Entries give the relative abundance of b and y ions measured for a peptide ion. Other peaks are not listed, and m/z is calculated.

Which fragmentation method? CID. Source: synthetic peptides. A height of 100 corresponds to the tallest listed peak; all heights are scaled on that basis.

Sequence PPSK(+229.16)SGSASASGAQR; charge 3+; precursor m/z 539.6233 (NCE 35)
175.119[8](y1+) 195.113[2](b2+) 282.145[2](b3+) 295.156[5](y6++) 303.178[2](y2+) 320.205[12](b4++) 338.672[1](y7++) 363.721[7](b5++) 374.215[3](y3+) 392.232[5](b6++)
417.707[2](y9++) 431.236[12](y4+) 435.748[8](b7++) 446.218[3](y10++) 471.266[9](b8++) 489.734[7](y11++) 514.782[11](b9++) 518.268[77](y5+) 550.301[3](b10++) 589.305[18](y6+)
593.817[3](b11++) 622.328[8](b12++) 639.403[5](b4+) 657.846[7](b13++) 668.363[12](y12++) 676.337[34](y7+) 711.879[38](y13++) 721.875[16](b14++) 726.435[2](b5+) 747.374[15](y8+)
760.405[100](y14++) 834.406[11](y9+) 891.428[7](y10+) 978.460[4](y11+)

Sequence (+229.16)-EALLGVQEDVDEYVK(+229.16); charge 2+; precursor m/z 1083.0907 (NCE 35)
359.213[1](b1+) 376.276[37](y1+) 475.344[18](y2+) 638.407[38](y3+) 656.418[4](b4+) 767.450[100](y4+) 811.927[33](y12++) 812.508[10](b6+) 868.469[2](y13++) 882.477[32](y5+)
903.988[2](y14++) 940.567[31](b7+) 981.545[61](y6+) 1069.609[15](b8+) 1096.572[23](y7+) 1184.636[68](b9+) 1225.615[29](y8+) 1283.704[20](b10+) 1353.674[2](y9+) 1398.731[76](b11+)
1509.763[2](y11+) 1527.774[24](b12+) 1690.837[16](b13+) 1789.906[25](b14+) 1806.969[1](y14+)

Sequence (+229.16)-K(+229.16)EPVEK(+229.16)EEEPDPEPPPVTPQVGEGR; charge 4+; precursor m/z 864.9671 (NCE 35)
520.280[4](y10++) 552.997[2](b8+++) 568.807[17](y11++) 596.012[4](b9+++) 617.333[60](y12++) 628.362[1](b10+++) 666.705[74](b11+++) 742.384[26](y7+) 774.421[15](b14+++) 806.772[3](b15+++)
828.992[1](b8++) 836.420[1](y16++) 843.432[5](y8+) 893.514[4](b9++) 942.500[1](y9+) 999.554[26](b11++) 1039.553[9](y10+) 1041.635[1](b5+) 1112.601[100](b13++) 1136.606[6](y11+)
1161.128[4](b14++) 1233.659[5](y12+) 1459.754[7](y14+)

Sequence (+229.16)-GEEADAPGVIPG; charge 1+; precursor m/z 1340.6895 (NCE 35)
416.234[2](b2+) 539.319[1](y6+) 545.277[12](b3+) 610.356[2](y7+) 616.314[8](b4+) 731.341[100](b5+) 802.378[55](b6+) 899.431[3](b7+) 956.452[11](b8+) 1054.505[2](y11+)
1055.521[49](b9+) 1168.605[43](b10+)

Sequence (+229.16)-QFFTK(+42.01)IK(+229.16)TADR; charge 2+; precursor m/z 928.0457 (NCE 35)
358.229[26](b1+) 361.183[2](y3+) 462.231[6](y4+) 505.297[19](b2+) 602.367[3](y8++) 652.366[20](b3+) 675.901[4](y9++) 697.434[10](b7++) 747.958[9](b8++) 749.435[16](y10++)
753.413[12](b4+) 783.476[10](b9++) 819.489[30](y5+) 840.990[100](b10++) 932.573[7](y6+) 1036.603[17](b6+) 1102.678[14](y7+) 1203.726[24](y8+) 1350.794[25](y9+) 1393.861[10](b7+)
1494.908[3](b8+) 1497.863[32](y10+) 1565.946[2](b9+) 1680.973[75](b10+)

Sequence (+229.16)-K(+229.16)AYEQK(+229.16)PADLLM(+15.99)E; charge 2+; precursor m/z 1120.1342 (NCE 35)
587.428[5](b1+) 658.465[3](b2+) 718.447[12](b6++) 802.492[7](b8++) 804.381[5](y7+) 821.529[3](b3+) 860.006[100](b9++) 916.548[24](b10++) 950.571[12](b4+) 973.090[47](b11++)
1046.608[16](b12++) 1078.630[13](b5+) 1161.639[2](y8+) 1289.697[2](y9+) 1435.888[15](b6+) 1652.840[2](y12+) 1719.004[1](b9+)

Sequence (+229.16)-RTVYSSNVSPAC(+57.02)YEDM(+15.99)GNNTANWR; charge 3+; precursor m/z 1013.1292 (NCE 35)
361.198[4](y2+) 475.241[6](y3+) 519.282[8](b7++) 546.278[6](y4+) 568.817[12](b8++) 597.751[2](y10++) 612.333[18](b9++) 647.326[8](y5+) 660.859[4](b10++) 696.378[12](b11++)
743.804[2](y12++) 749.451[4](b4+) 761.369[8](y6+) 776.393[12](b12++) 823.820[2](y13++) 836.483[4](b5+) 857.925[14](b13++) 859.338[6](y14++) 875.412[18](y7+) 907.865[27](y15++)
922.446[20](b14++) 923.515[4](b6+) 932.433[18](y8+) 951.381[12](y16++) 979.959[100](b15++) 1037.558[6](b7+) 1053.477[8](b16++) 1079.469[22](y9+) 1136.626[16](b8+) 1139.009[4](b18++)
1194.496[12](y10+) 1196.031[8](b19++) 1223.658[27](b9+) 1246.555[6](b20++) 1282.073[4](b21++) 1323.538[10](y11+) 1339.095[6](b22++) 1391.748[6](b11+) 1432.134[8](b23++) 1486.602[6](y12+)
1551.779[4](b12+) 1646.632[2](y13+) 1814.722[10](y15+) 1901.754[4](y16+) 1958.911[2](b15+)

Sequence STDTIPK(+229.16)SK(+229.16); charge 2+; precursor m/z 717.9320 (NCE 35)
304.114[3](b3+) 376.276[18](y1+) 405.162[11](b4+) 459.313[99](y4++) 463.308[7](y2+) 486.782[4](b7++) 515.855[16](y5++) 518.246[4](b5+) 530.298[5](b8++) 566.379[98](y6++)
615.298[4](b6+) 623.892[19](y7++) 674.416[28](y8++) 820.566[3](y3+) 917.618[100](y4+) 972.556[5](b7+) 1030.703[4](y5+) 1059.588[5](b8+)

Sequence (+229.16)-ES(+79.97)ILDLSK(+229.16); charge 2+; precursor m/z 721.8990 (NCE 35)
346.213[2](y4++) 359.213[17](b1+) 376.276[35](y1+) 402.755[1](y5++) 459.297[4](y6++) 463.308[23](y2+) 526.211[12](b2+) 542.796[12](y7++) 576.392[100](y3+) 639.295[9](b3+)
691.419[47](y4+) 752.379[15](b4+) 804.503[43](y5+) 867.406[37](b5+) 917.587[43](y6+) 980.490[12](b6+) 1067.522[6](b7+) 1084.585[7](y7+)

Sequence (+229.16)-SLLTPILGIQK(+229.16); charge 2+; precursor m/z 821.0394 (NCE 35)
317.202[9](b1+) 376.276[11](y1+) 430.286[23](b2+) 499.334[2](y7++) 504.334[12](y2+) 543.370[42](b3+) 617.418[5](y3+) 644.418[67](b4+) 674.440[29](y4+) 741.471[2](b5+)
787.524[17](y5+) 854.555[12](b6+) 900.608[3](y6+) 967.639[16](b7+) 997.661[100](y7+) 1024.660[6](b8+) 1098.708[37](y8+) 1137.745[8](b9+) 1211.792[16](y9+) 1265.803[6](b10+)
1324.877[6](y10+)

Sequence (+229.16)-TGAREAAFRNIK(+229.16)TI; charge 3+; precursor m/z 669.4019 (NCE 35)
331.218[1](b1+) 443.751[1](b7++) 459.276[2](b3+) 487.321[2](y6++) 560.856[2](y7++) 590.407[6](y3+) 595.336[10](b9++) 596.374[3](y8++) 615.378[4](b4+) 631.893[100](y9++)
652.357[7](b10++) 696.414[3](y10++) 703.492[5](y4+) 708.899[1](b11++) 744.420[5](b5+) 817.534[8](y5+) 838.494[4](y13++) 886.494[3](b7+) 887.528[1](b12++)